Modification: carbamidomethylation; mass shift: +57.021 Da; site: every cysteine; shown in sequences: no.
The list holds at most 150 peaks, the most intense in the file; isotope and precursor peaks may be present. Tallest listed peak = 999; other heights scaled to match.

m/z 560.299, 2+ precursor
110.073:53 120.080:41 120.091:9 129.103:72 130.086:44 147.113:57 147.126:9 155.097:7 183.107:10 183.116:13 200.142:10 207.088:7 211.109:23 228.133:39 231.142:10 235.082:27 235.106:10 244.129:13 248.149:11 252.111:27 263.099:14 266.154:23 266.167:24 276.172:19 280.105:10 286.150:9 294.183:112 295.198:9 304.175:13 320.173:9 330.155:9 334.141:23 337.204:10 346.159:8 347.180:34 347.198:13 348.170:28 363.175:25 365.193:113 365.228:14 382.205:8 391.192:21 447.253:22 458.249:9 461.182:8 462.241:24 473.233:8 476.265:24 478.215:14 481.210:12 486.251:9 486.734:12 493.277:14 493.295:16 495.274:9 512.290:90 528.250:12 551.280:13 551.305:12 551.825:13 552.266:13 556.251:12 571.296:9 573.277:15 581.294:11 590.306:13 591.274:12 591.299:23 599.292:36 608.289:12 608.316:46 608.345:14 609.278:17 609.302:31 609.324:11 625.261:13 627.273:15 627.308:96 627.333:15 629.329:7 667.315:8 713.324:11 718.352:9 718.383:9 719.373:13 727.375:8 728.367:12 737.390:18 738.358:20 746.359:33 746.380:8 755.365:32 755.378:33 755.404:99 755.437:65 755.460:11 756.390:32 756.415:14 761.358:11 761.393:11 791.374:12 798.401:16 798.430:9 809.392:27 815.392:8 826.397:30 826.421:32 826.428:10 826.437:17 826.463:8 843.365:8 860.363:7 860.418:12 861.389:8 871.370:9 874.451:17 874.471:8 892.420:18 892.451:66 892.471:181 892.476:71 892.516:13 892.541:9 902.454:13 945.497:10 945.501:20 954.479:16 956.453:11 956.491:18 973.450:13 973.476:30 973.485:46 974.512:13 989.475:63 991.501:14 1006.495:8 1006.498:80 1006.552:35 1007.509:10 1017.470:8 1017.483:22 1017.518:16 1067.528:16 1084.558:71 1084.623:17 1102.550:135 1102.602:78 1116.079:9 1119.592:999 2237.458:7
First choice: LNHKDFAFK (99%)
Calculated monoisotopic mass: 1118.5873 Da; Bonds covered: 8 of 8; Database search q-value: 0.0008; Stretches of unproven order: none
Identified fragments: immonium H = 110.07, immonium F = 120.08, y1-H2O+ = 129.10, y1-NH3+ = 130.09, y1+ = 147.11, a2+ = 200.14, b2-NH3+ = 211.11, b2+ = 228.13, y2-H2O+ = 276.17, y2+ = 294.18, DFA internal = 334.14, a3+ = 337.20, b3-H2O+ = 347.18, b3-NH3+ = 348.17, b3+ = 365.19, b4-NH3+ = 476.27, DFAF internal = 481.21, b4+ = 493.30, y4+ = 512.29, p-H2O++ = 551.31, b5-H2O+ = 590.31, b5-NH3+ = 591.30, b5+ = 608.32, y5-H2O+ = 609.30, y5+ = 627.31, y6-H2O+ = 737.39, b6-NH3+ = 738.36, b6+ = 755.38, y6+ = 755.40, a7+ = 798.43, b7-NH3+ = 809.39, b7+ = 826.42, y7-H2O+ = 874.45, y7+ = 892.47, a8+ = 945.50, b8-NH3+ = 956.45, b8+ = 973.49, y8-NH3+ = 989.48, y8+ = 1006.50, y8+ 13C = 1007.51, p+ = 1119.59

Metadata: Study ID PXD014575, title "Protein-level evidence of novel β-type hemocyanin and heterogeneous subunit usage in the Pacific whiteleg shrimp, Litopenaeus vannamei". Sampled organism(s): Penaeus vannamei. Conditions of this sample: material: hemolymph. The digesting enzyme was trypsin. Data were collected on TripleTOF 5600.